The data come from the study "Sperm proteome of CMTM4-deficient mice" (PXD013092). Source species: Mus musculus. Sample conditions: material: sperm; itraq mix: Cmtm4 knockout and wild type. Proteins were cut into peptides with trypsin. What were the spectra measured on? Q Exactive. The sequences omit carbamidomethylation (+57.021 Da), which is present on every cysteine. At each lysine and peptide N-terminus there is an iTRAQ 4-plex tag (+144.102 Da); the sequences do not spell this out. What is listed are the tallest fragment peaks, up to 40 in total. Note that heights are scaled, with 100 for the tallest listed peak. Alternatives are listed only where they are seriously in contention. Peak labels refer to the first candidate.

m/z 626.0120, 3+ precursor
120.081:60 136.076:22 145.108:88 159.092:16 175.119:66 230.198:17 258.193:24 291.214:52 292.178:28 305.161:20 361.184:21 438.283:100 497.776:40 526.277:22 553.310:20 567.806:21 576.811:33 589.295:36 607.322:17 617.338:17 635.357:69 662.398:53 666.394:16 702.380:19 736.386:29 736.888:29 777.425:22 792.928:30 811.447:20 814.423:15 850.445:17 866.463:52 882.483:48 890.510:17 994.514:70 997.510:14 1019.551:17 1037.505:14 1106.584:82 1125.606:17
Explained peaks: 175.119 (y1 +R); 526.277 (y4 +GFF); 811.447 (y7 +SVV); 882.483 (y8 +A); 997.510 (y9 +D); 635.357 (y10^2 +K); 736.386 (y12^2 +SD); 792.928 (y13^2 +I); 292.178 (b1 +F); 607.322 (b4 +ISD); 497.776 (b6^2 +KD); 576.811 (b8^2 +AS); 305.161 (y2-NH3); 567.806 (b8-H2O^2); 617.338 (b9-H2O^2); 120.081 (imm. F); 145.108 (intact tag); 736.888 (y12^2 13C)
Proposed peptides:
- FISDKDASVVGFFR [0.99]
Modifications: only the fixed ones
Elemental formula: C82[13C]6H134N20[15N]2O23
Mass error: +0.4 ppm
Bonds covered: 9 of 13
Protein: Protein disulfide-isomerase A3 (Pdia3, P27773)
Position in protein: 148-161
Protein's organism: Mus musculus
Measured neutral mass: 1875.014 Da